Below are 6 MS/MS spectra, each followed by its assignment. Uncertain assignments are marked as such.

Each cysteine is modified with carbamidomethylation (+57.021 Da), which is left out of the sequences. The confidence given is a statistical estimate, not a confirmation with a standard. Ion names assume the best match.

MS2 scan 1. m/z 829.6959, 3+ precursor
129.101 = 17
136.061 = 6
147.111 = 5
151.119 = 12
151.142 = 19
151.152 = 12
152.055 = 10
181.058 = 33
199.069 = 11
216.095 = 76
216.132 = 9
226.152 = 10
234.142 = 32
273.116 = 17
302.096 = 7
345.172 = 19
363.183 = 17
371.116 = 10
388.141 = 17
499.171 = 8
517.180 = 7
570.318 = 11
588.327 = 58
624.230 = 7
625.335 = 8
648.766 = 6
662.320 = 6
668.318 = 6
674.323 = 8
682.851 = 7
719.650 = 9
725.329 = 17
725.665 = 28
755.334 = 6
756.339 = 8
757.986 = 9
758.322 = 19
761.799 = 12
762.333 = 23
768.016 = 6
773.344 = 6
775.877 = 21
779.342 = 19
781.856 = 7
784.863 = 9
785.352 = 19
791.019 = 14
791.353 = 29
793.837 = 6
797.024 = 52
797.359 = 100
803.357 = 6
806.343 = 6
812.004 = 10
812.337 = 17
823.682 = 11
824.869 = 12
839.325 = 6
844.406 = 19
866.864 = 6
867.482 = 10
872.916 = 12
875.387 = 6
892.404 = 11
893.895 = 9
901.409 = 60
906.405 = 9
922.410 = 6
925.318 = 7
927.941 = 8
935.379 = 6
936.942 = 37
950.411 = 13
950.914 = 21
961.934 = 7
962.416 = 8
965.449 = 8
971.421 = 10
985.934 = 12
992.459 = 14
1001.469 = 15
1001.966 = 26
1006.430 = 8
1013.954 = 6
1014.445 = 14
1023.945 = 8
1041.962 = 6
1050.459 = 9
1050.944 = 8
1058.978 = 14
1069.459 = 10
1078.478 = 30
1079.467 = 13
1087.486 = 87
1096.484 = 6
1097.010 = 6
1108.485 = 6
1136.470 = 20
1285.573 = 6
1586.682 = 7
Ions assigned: y1-H2O at 129.101; y1 at 147.111; b2-NH3 at 199.069; b2 at 216.095; y2-H2O at 216.132; int(PK) at 226.152; y2 at 234.142; b3 at 273.116; int(GDE) at 302.096; y3-H2O at 345.172; y3 at 363.183; b4-NH3 at 371.116; b4 at 388.141; b5-H2O at 499.171; b5 at 517.180; y5-H2O at 570.318; y5 at 588.327; y11-H3PO4²⁺ at 625.335; b13²⁺ at 648.766; y11²⁺ at 674.323; y12-H3PO4²⁺ at 682.851; y6 at 755.334; y21³⁺ at 757.986; y21³⁺ iso1 at 758.322; b15²⁺ at 761.799; y14-H3PO4²⁺ at 775.877; precursor-H3PO4³⁺ at 797.024; precursor-H3PO4³⁺ iso1 at 797.359; precursor-H2O³⁺ at 823.682; y14²⁺ at 824.869; b9 at 839.325; y15-H3PO4²⁺ at 844.406; b17²⁺ at 866.864; y8-H3PO4 at 867.482; y16-H3PO4²⁺ at 872.916; y18-H3PO4²⁺ at 936.942; y17²⁺ at 950.411; y17²⁺ iso1 at 950.914; y8 at 965.449; y18²⁺ at 985.934; y19-H3PO4²⁺ at 1001.469; y19-H3PO4²⁺ iso1 at 1001.966; b20-H3PO4²⁺ at 1013.954; b20-H3PO4²⁺ iso1 at 1014.445; y19-NH3²⁺ at 1041.962; y19²⁺ at 1050.459; y19²⁺ iso1 at 1050.944; y20-H3PO4²⁺ at 1058.978; b21-H3PO4²⁺ at 1078.478; y21-H3PO4²⁺ at 1087.486; y21²⁺ at 1136.470
Rank 1: SQGDEAGGHGEDRPEPLS[Phospho]PKESK, almost certain

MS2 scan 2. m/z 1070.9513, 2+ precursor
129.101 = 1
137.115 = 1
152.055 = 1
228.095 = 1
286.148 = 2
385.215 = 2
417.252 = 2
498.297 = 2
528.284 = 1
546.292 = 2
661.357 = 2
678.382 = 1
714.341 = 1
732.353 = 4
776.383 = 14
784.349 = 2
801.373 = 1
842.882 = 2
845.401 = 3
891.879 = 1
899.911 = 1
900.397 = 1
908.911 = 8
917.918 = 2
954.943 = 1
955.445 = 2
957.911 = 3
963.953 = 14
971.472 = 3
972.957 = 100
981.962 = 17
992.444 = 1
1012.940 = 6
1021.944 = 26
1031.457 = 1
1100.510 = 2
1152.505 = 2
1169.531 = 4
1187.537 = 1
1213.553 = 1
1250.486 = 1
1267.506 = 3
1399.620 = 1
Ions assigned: y1-H2O at 129.101; b2 at 286.148; b3 at 385.215; y4 at 417.252; b4 at 498.297; y5-H2O at 528.284; y5 at 546.292; b5 at 661.357; y7-H2O at 714.341; y7 at 732.353; b6 at 776.383; y8-H3PO4 at 801.373; b7-H3PO4 at 845.401; b15-H3PO4²⁺ at 891.879; y10-H3PO4 at 971.472; precursor-H3PO4²⁺ at 1021.944; b9-H3PO4 at 1031.457; y11-H3PO4 at 1100.510; y12-H3PO4 at 1267.506
Rank 1: REVLYDS[Phospho]EGLS[Phospho]GEERGGK, almost certain

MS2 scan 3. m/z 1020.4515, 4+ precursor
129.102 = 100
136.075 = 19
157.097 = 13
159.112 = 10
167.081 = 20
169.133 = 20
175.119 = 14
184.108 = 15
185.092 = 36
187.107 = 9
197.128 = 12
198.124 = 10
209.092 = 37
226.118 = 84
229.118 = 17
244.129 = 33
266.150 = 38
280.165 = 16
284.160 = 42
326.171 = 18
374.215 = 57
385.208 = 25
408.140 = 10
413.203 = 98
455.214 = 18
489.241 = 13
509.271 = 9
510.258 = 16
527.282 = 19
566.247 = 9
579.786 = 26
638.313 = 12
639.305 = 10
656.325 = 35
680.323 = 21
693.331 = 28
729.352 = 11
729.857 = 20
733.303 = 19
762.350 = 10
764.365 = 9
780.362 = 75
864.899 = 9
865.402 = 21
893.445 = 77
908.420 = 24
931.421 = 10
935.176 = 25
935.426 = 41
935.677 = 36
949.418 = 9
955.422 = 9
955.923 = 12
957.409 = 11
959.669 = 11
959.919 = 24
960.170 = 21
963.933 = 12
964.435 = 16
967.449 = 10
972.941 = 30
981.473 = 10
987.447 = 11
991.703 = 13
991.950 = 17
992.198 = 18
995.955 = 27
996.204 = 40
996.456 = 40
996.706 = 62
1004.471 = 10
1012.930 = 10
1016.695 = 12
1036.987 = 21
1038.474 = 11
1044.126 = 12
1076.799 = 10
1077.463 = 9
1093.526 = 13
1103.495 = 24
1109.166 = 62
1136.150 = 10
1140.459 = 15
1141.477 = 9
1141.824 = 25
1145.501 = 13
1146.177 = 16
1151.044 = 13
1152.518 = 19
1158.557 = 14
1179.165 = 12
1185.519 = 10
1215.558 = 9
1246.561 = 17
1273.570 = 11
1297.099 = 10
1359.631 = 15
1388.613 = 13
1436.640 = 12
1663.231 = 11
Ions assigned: imm(Y) at 136.075; int(PS-CO) at 157.097; int(SV-CO) at 159.112; int(PS-H2O) at 167.081; int(PV-CO) at 169.133; y1 at 175.119; int(PS) at 185.092; int(SV) at 187.107; int(PV) at 197.128; b2-H2O at 226.118; int(VE) at 229.118; b2 at 244.129; int(PSV-H2O) at 266.150; int(PSV) at 284.160; int(VEP) at 326.171; y3 at 374.215; int(EYD) at 408.140; int(PSVE) at 413.203; int(EPVE) at 455.214; y4 at 489.241; b5-H2O at 509.271; b5-NH3 at 510.258; b5 at 527.282; y10²⁺ at 579.786; b6-H2O at 638.313; b6 at 656.325; y12²⁺ at 680.323; y6 at 693.331; y13²⁺ at 729.857; int(PVEEYD) at 733.303; y7-H2O at 762.350; y14-H3PO4²⁺ at 764.365; y7 at 780.362; y16-H3PO4²⁺ at 864.899; y8 at 893.445; y17-H3PO4²⁺ at 908.420; y17²⁺ at 957.409; y33⁴⁺ at 959.669; y33⁴⁺ iso1 at 959.919; y33⁴⁺ iso2 at 960.170; y18-H3PO4²⁺ at 972.941; y34⁴⁺ at 991.703; y34⁴⁺ iso1 at 991.950; y34⁴⁺ iso2 at 992.198; precursor-H3PO4⁴⁺ at 995.955; precursor-H3PO4⁴⁺ iso1 at 996.204; precursor-H3PO4⁴⁺ iso2 at 996.456; precursor-H3PO4⁴⁺ iso3 at 996.706; y9-NH3 at 1004.471; y18-H2O²⁺ at 1012.930; y19-H3PO4²⁺ at 1036.987; y19-NH3²⁺ at 1077.463; y29³⁺ at 1141.824; y21-H3PO4²⁺ at 1151.044; y10 at 1158.557; y22-H3PO4²⁺ at 1215.558; y23-H3PO4²⁺ at 1297.099; y12 at 1359.631; b12 at 1388.613; y29-H3PO4²⁺ at 1663.231
Rank 1: DKPSVEPVEEYDYEDLKESSNS[Phospho]VSNHQLSGFDQAR, more likely than not / DKPSVEPVEEYDYEDLKESS[Phospho]NSVSNHQLSGFDQAR, less likely / DKPSVEPVEEYDYEDLKES[Phospho]SNSVSNHQLSGFDQAR, less likely

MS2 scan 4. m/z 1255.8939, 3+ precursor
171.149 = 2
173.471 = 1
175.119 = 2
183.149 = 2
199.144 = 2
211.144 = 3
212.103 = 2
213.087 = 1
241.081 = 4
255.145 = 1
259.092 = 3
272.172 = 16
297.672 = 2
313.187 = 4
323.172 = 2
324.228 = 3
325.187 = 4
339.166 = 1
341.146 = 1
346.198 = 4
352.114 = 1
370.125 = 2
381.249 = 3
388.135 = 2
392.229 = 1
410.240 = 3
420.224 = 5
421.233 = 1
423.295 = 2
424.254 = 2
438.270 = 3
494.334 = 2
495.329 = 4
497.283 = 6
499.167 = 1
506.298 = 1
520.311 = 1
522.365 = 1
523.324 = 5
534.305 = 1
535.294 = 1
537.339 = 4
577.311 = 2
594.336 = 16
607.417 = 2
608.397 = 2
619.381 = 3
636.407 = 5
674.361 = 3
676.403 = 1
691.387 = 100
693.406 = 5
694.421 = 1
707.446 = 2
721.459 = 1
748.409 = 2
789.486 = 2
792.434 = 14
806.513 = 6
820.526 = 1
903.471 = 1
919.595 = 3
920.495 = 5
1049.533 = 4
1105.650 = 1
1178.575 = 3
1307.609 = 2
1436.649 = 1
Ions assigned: a2 at 171.149; y1 at 175.119; int(PL-CO) at 183.149; b2 at 199.144; int(PL) at 211.144; int(NP) at 212.103; int(EE-H2O) at 241.081; y2-NH3 at 255.145; int(EE) at 259.092; y2 at 272.172; y5²⁺ at 297.672; b3 at 313.187; int(PPQ) at 323.172; int(PLI) at 324.228; int(NPL) at 325.187; y6²⁺ at 346.198; int(EEE-H2O) at 370.125; int(PLIG) at 381.249; int(EEE) at 388.135; b4-H2O at 392.229; b4 at 410.240; int(PPPQ) at 420.224; int(PPPQ) iso1 at 421.233; int(VNPL) at 424.254; int(NPLI) at 438.270; int(PLIGL) at 494.334; a5 at 495.329; y4 at 497.283; b5-NH3 at 506.298; b5 at 523.324; y5-NH3 at 577.311; y5 at 594.336; int(PLIGLL) at 607.417; b6-NH3 at 619.381; b6 at 636.407; y6-NH3 at 674.361; b7-NH3 at 676.403; y6 at 691.387; b8-NH3 at 789.486; y7 at 792.434; b8 at 806.513; y8-NH3 at 903.471; b9 at 919.595; y8 at 920.495; y9 at 1049.533; b11 at 1105.650; y10 at 1178.575
Rank 1: VVNPLIGLLGEYGGDS[Phospho]DYEEEEEEEQTPPPQPR, highly likely

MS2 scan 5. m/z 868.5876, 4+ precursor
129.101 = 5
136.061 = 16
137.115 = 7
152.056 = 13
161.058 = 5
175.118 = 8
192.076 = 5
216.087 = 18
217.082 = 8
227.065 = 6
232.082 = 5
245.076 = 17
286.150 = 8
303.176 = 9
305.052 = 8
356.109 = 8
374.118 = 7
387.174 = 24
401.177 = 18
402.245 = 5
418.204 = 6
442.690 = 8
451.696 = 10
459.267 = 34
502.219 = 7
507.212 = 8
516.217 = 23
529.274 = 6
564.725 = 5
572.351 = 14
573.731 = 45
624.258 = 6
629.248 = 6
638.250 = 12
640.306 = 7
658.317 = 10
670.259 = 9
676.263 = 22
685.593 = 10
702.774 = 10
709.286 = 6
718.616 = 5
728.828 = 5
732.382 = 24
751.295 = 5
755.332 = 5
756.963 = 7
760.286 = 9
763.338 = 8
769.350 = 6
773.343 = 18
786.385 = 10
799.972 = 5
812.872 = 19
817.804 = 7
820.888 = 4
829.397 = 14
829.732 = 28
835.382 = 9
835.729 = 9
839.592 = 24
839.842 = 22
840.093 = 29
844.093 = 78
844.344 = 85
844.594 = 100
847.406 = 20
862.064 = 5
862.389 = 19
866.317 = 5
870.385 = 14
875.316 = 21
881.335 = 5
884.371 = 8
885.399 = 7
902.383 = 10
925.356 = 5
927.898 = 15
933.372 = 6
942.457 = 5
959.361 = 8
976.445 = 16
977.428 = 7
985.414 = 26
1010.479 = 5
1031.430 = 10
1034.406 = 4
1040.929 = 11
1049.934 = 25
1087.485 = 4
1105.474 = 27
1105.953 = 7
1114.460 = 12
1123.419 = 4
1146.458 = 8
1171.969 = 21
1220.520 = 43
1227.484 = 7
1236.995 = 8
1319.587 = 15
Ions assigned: y1 at 175.118; int(ED-CO) at 217.082; int(ED-H2O) at 227.065; int(ED) at 245.076; b2 at 286.150; y2 at 303.176; int(EDE-H2O) at 356.109; int(EDE) at 374.118; b6²⁺ at 387.174; b3 at 401.177; y3 at 402.245; b7-H2O²⁺ at 442.690; b7²⁺ at 451.696; y4 at 459.267; int(EDKE) at 502.219; b8²⁺ at 516.217; b4 at 529.274; b9-H2O²⁺ at 564.725; y5 at 572.351; b9²⁺ at 573.731; b10-H2O²⁺ at 629.248; b10²⁺ at 638.250; b5-H2O at 640.306; b5 at 658.317; b11²⁺ at 702.774; y12²⁺ at 728.828; y6 at 732.382; b6-H2O at 755.332; b12²⁺ at 760.286; y13-H3PO4²⁺ at 763.338; b6 at 773.343; y14-H3PO4²⁺ at 812.872; b13²⁺ at 817.804; y7-H2O at 829.397; precursor-H3PO4⁴⁺ at 844.093; precursor-H3PO4⁴⁺ iso1 at 844.344; precursor-H3PO4⁴⁺ iso2 at 844.594; y7 at 847.406; b14-H2O²⁺ at 866.317; y15-H3PO4²⁺ at 870.385; b14²⁺ at 875.316; b7-H2O at 884.371; b7 at 902.383; y16-H3PO4²⁺ at 927.898; b16-H3PO4²⁺ at 959.361; y8 at 976.445; y17-H3PO4²⁺ at 985.414; b8 at 1031.430; y17²⁺ at 1034.406; y18-H3PO4²⁺ at 1049.934; y9-H2O at 1087.485; y19-H3PO4²⁺ at 1114.460; b9 at 1146.458; y20-H3PO4²⁺ at 1171.969; y10 at 1220.520; y11 at 1319.587
Rank 1: REDKEDEEDEEDDDVS[Phospho]HVDEEDCLGVQR, almost certain

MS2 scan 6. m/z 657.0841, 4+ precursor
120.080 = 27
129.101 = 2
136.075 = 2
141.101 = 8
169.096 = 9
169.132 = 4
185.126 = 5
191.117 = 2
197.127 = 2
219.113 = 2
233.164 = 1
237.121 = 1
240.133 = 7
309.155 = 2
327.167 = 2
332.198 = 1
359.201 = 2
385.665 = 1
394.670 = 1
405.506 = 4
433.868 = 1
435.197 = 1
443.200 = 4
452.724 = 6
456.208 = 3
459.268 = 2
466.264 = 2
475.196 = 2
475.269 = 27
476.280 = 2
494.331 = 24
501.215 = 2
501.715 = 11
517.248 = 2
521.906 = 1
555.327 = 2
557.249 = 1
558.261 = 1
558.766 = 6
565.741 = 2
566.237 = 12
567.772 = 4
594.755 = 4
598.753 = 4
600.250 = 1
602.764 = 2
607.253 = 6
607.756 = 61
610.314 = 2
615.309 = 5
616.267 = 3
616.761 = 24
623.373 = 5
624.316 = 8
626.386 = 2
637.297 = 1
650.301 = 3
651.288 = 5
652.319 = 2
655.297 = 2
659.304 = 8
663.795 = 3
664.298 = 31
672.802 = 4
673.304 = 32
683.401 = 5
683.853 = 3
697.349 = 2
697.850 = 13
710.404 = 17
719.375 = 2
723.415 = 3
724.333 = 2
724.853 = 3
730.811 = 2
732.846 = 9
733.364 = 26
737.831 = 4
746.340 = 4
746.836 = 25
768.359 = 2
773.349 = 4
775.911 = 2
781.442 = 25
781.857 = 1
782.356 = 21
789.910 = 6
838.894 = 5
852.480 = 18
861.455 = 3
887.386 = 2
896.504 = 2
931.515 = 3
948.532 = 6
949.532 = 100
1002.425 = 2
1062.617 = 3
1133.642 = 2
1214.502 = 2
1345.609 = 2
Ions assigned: imm(F) at 120.080; int(PA-CO) at 141.101; int(PA) at 169.096; int(PV-CO) at 169.132; y1 at 185.126; int(FA-CO) at 191.117; int(PV) at 197.127; int(FA) at 219.113; int(PAA) at 240.133; int(PAAS) at 327.167; int(LFA) at 332.198; b7-H2O²⁺ at 385.665; b7²⁺ at 394.670; b8-H2O²⁺ at 435.197; b9-H3PO4²⁺ at 452.724; int(PAASE) at 456.208; b4-H3PO4 at 459.268; y9-H2O²⁺ at 466.264; y9²⁺ at 475.269; y4 at 494.331; b9²⁺ at 501.715; b10-H3PO4²⁺ at 517.248; b14³⁺ at 521.906; b4 at 557.249; b10²⁺ at 566.237; b11-H3PO4²⁺ at 567.772; b11-H2O²⁺ at 607.756; b11²⁺ at 616.761; y5 at 623.373; b12-H3PO4²⁺ at 624.316; b12-H2O²⁺ at 664.298; b12²⁺ at 673.304; b13-H3PO4²⁺ at 697.850; y6 at 710.404; b14-H3PO4²⁺ at 733.364; b13-H2O²⁺ at 737.831; b13²⁺ at 746.836; b14-H2O²⁺ at 773.349; y7 at 781.442; b14²⁺ at 782.356; b15-H3PO4²⁺ at 789.910; b15²⁺ at 838.894; y8 at 852.480; y16-NH3²⁺ at 861.455; y9-H2O at 931.515; y9 at 949.532; b9 at 1002.425; y10 at 1062.617; y11 at 1133.642; b11-H2O at 1214.502; b12 at 1345.609
Rank 1: R[Label:13C(6)15N(4)]R[Label:13C(6)15N(4)]GS[Phospho]SGSVDETLFALPAASEPVIR[Label:13C(6)15N(4)], about even / R[Label:13C(6)15N(4)]R[Label:13C(6)15N(4)]GSS[Phospho]GSVDETLFALPAASEPVIR[Label:13C(6)15N(4)], less likely / R[Label:13C(6)15N(4)]R[Label:13C(6)15N(4)]GSSGS[Phospho]VDETLFALPAASEPVIR[Label:13C(6)15N(4)], less likely

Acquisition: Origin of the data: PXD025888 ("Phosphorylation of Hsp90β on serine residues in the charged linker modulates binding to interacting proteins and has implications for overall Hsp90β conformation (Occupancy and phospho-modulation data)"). Organism: Homo sapiens. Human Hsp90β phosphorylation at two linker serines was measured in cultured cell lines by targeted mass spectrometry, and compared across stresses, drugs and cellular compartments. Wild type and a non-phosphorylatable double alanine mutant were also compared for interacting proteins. These spectra were measured on Orbitrap Fusion.